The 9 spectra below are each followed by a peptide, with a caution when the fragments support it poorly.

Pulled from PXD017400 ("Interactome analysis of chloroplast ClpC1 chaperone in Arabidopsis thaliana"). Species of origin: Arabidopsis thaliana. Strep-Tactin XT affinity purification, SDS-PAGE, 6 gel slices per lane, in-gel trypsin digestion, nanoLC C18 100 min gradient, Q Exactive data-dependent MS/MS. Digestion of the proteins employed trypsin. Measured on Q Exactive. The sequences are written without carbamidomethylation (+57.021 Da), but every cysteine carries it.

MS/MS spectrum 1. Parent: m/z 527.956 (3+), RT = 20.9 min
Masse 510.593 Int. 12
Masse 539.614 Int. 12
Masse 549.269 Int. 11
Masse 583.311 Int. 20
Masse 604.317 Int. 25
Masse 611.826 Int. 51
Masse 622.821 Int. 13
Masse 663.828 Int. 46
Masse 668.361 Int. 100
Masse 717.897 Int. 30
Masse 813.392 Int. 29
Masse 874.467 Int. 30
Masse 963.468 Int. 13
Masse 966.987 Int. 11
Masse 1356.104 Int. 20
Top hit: FVIGGPHGDAGLTGRK
Assignment confidence: high, 90%
Calculated mass: 1580.8423 Da
Peak assignments:
583.31	y12²⁺
611.83	b13²⁺
668.36	y14²⁺
717.90	y15²⁺
874.47	y9

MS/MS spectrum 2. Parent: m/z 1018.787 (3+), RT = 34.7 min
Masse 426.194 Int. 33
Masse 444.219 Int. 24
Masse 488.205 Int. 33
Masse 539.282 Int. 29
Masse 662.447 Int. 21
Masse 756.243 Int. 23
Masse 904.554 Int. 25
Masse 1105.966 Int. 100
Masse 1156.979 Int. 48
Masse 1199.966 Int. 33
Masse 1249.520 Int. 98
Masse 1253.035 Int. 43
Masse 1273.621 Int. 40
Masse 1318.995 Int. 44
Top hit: DNLTLWTSDM[Oxidation]TDEAGDEIKEASKPDGAE
Assignment confidence: low, 60%
Peak assignments:
426.19	b4-H2O
488.21	y5
539.28	b5-H2O
1105.97	y21²⁺
1249.52	y23²⁺
1273.62	y12

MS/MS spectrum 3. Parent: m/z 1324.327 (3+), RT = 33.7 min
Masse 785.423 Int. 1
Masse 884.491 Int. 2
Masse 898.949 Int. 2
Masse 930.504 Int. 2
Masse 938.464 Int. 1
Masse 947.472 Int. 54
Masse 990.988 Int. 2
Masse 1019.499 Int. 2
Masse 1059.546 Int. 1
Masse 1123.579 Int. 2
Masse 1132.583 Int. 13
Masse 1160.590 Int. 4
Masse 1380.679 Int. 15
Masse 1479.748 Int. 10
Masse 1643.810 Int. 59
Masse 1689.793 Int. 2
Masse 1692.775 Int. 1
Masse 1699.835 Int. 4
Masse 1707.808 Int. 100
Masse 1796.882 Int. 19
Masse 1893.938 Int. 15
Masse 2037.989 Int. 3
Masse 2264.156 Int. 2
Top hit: LDMSEFM[Oxidation]ERHTVSKLIGSPPGYVGYTEGGQLTEAVR
Assignment confidence: low, 45%
Close rivals: LDM[Oxidation]SEFMERHTVSKLIGSPPGYVGYTEGGQLTEAVR, low, 40%
Localization is not certain.
Peak assignments for the first candidate:
898.95	y17²⁺
930.50	y9
938.46	y18-H2O²⁺
947.47	y18²⁺
990.99	y19²⁺
1019.50	y20²⁺
1059.55	y10
1123.58	y22-H2O²⁺
1132.58	y22²⁺
1160.59	y11
1380.68	y13
1479.75	y14
1699.84	y16
1796.88	y17
1893.94	y18
2037.99	y20
2264.16	y22

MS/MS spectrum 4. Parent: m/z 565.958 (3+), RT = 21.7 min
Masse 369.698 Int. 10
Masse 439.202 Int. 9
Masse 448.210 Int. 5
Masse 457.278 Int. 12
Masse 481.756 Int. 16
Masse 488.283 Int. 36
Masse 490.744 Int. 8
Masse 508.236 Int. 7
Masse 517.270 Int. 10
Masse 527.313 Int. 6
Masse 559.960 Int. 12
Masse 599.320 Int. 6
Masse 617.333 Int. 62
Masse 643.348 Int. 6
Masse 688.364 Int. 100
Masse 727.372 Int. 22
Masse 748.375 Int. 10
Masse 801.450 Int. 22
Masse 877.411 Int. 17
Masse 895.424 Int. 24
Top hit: ELHEKEEIAEEIAR
Assignment confidence: high, 90%
Calculated mass: 1694.8475 Da | Taxon: Arabidopsis thaliana
Peak assignments:
439.20	b7-H2O²⁺
448.21	b7²⁺
488.28	y4
559.96	parent-H2O³⁺
599.32	y5-H2O
617.33	y5
688.36	y6
727.37	y12²⁺
748.38	b6-H2O
801.45	y7
877.41	b7-H2O
895.42	b7

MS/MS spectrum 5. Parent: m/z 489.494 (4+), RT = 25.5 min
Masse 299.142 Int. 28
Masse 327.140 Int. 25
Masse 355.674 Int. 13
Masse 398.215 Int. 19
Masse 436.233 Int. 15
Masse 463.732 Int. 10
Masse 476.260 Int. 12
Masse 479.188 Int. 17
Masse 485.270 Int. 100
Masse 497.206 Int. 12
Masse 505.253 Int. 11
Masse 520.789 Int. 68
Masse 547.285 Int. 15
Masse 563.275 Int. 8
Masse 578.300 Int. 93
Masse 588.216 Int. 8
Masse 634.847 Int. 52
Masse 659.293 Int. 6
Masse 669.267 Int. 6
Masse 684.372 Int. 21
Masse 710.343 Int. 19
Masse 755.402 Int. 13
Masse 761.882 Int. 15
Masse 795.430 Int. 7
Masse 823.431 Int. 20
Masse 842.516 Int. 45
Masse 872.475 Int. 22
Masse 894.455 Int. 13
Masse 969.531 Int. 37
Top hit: YYCTVIDAPGHRDFIK
Assignment confidence: high, 90%
Calculated mass: 1953.9407 Da
Peak assignments:
299.14	a2
327.14	b2
476.26	y8-H2O²⁺
485.27	y8²⁺
520.79	y9²⁺
563.28	int PGHRD
578.30	y10²⁺
588.22	b4
634.85	y11²⁺
669.27	b5-H2O
684.37	y12²⁺
710.34	int PGHRDF
872.48	y7
969.53	y8

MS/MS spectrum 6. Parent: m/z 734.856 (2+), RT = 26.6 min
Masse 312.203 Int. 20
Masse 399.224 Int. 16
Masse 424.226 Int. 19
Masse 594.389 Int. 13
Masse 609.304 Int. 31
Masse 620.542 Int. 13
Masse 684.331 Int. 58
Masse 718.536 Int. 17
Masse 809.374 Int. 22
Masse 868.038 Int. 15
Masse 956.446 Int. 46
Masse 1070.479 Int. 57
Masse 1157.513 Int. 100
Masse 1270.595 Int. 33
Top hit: TPLSNFEAGQNYK
Assignment confidence: very high, 99%
Calculated mass: 1467.6994 Da
Peak assignments:
399.22	b4
424.23	y3
609.30	y5
684.33	y12²⁺
809.37	y7
956.45	y8
1070.48	y9
1157.51	y10
1270.60	y11

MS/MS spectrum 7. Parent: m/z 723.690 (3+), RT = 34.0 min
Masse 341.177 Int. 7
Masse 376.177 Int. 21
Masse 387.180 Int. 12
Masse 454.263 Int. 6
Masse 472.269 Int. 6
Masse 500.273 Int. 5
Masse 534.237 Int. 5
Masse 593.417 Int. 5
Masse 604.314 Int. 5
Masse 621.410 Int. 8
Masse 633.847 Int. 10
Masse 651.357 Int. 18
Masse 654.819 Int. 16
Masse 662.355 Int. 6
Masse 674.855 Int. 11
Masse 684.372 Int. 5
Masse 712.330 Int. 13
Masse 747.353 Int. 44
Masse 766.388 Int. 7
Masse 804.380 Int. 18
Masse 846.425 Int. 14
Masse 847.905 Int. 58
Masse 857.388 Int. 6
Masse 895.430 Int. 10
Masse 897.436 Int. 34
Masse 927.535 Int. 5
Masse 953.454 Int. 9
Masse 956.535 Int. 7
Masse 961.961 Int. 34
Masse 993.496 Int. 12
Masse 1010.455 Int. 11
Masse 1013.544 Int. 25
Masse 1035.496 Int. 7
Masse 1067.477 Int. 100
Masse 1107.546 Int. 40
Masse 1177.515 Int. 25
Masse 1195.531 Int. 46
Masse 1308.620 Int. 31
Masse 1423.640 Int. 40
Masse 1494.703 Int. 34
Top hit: VFEVSLADLQGDEDNAYRK
Assignment confidence: very high, 99%
Calculated mass: 2168.0386 Da | Taxon: Arabidopsis thaliana
Peak assignments:
534.24	y9²⁺
651.36	y5
654.82	y11²⁺
712.33	y12²⁺
766.39	y6
804.38	y14²⁺
847.91	y15²⁺
895.43	y7
897.44	y16²⁺
953.45	y17-NH3²⁺
961.96	y17²⁺
1010.46	y8
1035.50	y18²⁺
1067.48	y9
1177.52	y10-H2O
1195.53	y10
1308.62	y11
1423.64	y12
1494.70	y13

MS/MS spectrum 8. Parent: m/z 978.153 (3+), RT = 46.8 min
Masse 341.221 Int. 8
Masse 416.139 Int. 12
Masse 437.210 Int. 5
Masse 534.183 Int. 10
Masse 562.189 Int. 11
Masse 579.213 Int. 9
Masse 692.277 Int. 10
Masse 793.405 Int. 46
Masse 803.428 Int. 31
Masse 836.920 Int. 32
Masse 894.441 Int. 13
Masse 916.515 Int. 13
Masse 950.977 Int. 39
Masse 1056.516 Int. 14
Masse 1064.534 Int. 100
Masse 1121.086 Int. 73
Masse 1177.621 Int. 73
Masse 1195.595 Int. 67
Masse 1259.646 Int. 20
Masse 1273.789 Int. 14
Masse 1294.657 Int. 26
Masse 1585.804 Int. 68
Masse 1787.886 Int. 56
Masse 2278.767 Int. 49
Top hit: DGNEYLINLIDSPGHVDFSSEVTAALR
Assignment confidence: high, 90%
Calculated mass: 2931.4250 Da
Peak assignments:
341.22	int LIN
416.14	b4
579.21	b5
692.28	b6
793.41	y15²⁺
836.92	y16²⁺
894.44	y17²⁺
950.98	y18²⁺
1064.53	y20²⁺
1121.09	y21²⁺
1177.62	y22²⁺
1195.60	y11
1294.66	y12
1585.80	y15
1787.89	y17

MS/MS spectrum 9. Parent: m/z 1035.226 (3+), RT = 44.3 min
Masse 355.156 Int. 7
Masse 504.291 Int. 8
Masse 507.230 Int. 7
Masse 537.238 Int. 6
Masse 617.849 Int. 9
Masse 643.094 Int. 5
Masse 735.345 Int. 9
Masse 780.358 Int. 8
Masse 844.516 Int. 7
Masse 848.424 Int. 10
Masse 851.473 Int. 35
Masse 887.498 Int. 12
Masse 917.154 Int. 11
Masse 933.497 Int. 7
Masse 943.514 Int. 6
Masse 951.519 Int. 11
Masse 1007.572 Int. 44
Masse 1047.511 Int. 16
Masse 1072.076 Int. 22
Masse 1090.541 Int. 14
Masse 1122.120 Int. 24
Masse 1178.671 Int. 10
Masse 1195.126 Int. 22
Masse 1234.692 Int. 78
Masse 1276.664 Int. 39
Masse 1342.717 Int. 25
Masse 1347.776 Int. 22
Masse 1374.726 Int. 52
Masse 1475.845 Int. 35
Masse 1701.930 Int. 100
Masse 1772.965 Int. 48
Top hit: LLEPVYM[Oxidation]VEIQAPEGALGGIYSVLNQKR
Assignment confidence: high, 90%
Calculated mass: 3102.6424 Da
Peak assignments:
504.29	y8²⁺
507.23	int PVYM[Oxidation]
617.85	y11²⁺
844.52	y7
851.47	y16²⁺
943.51	b8-H2O
1007.57	y8
1072.08	y20²⁺
1090.54	b9
1195.13	y22²⁺
1234.69	y11
1276.66	y23²⁺
1342.72	y25-CH4SO²⁺
1347.78	y12
1374.73	y25²⁺
1475.85	y14
1701.93	y16
1772.97	y17